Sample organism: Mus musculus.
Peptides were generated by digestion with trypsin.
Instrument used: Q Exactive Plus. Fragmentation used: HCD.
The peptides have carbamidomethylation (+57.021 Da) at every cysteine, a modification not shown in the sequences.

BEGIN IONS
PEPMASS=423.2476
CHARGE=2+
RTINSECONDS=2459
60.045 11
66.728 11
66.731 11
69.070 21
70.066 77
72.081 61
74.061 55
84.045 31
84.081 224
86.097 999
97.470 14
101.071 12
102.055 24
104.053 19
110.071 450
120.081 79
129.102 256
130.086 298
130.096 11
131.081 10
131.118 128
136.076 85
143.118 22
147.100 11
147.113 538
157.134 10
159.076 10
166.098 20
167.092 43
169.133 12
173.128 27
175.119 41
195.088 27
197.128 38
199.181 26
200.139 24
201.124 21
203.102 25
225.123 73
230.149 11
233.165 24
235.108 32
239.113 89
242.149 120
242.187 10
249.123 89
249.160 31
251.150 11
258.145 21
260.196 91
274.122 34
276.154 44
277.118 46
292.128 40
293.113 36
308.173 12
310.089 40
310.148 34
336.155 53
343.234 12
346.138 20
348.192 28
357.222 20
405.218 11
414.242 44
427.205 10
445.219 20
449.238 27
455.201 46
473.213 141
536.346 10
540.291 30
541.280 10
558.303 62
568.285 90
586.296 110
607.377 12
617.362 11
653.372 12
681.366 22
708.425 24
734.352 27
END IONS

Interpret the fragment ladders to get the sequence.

Precursor m/z = 423.2476, charge = 2+, neutral mass = 844.481 Da.

The y series goes from the C-terminus, and its starting value is water plus a proton (19.018):
y1 147.113: +128.095 = K
y2 260.196: +113.083 = L/I
y4 536.346: +276.150 = a gap (could be L/I + Y, in either order)
y5 607.377: +71.031 = A
y6 708.425: +101.048 = T
From the last y ion to the intact peptide (MH+): 137.06 = H

The b ions, taken from the N-terminus, build up from a proton (1.007):
b2 239.113: +238.106 = a gap (could be H + T, in either order)
b3 310.148: +71.035 = A
b4 473.213: +163.065 = Y
b5 586.296: +113.083 = L/I
The gap from the last b ion to the whole peptide (MH+, less water) is 241.18, which corresponds to a gap (could be K + L/I, in either order)

The matched peptide reads HTAYLIK and has a calculated mass of 844.481 Da. Caveat: nothing in these steps tells L from I.

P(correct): 98%
Ion assignments: 86.10 is imm(L/I), 147.11 is y1, 110.07 is imm(H), 130.09 is y1-NH3, 129.10 is y1-H2O, 84.08 is imm(K-NH3), 473.21 is b4, 586.30 is b5, 260.20 is y2, 568.29 is b5-H2O, 239.11 is b2, 136.08 is imm(Y), 558.30 is a5, 74.06 is imm(T), 336.16 is int(TAY), 455.20 is b4-H2O, 414.24 is precursor-H2O^2+, 310.15 is b3, 235.11 is int(AY), 348.19 is int(AYL), 449.24 is int(TAYL), 708.43 is y6, 681.37 is b6-H2O, 445.22 is a4, 607.38 is y5, 242.19 is y2-H2O, 536.35 is y4